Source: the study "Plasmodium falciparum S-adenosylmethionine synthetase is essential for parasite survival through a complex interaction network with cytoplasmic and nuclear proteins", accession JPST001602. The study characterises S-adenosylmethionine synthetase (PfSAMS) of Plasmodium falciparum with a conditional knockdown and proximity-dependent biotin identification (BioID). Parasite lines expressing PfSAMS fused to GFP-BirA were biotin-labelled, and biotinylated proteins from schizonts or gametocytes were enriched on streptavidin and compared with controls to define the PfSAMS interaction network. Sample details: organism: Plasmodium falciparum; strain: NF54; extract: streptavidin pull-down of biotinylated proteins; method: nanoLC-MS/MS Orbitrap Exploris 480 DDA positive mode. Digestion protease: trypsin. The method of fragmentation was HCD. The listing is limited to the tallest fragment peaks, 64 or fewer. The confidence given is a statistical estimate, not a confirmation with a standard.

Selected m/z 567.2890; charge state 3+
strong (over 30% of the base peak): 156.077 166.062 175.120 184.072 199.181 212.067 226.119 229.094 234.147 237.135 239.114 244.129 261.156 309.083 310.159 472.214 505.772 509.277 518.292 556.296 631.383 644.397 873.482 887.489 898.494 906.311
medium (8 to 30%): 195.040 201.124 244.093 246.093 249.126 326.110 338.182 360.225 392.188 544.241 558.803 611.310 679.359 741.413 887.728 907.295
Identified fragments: 261.156: y2, 360.225: y3, 518.292: y5, 631.383: y6, 873.482: y8, 505.772: y9^2, 556.296: y10^2, 679.359: y12^2, 229.094: b2, 244.129: y2-NH3, 741.413: y7-H2O, 212.067: b2-NH3, 326.110: b3-NH3, 338.182: internal VTH
Match: NNNFVTHNQLSAVNK - very high, 99%
Theoretical neutral mass: 1698.8438 Da
Mass error: +0.8 ppm
Matched intensity: 37%
Cleavages seen: 9 of 14
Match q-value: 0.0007
Order taken from the database: F4-V5, N8-Q9, S11-A12, N14-K15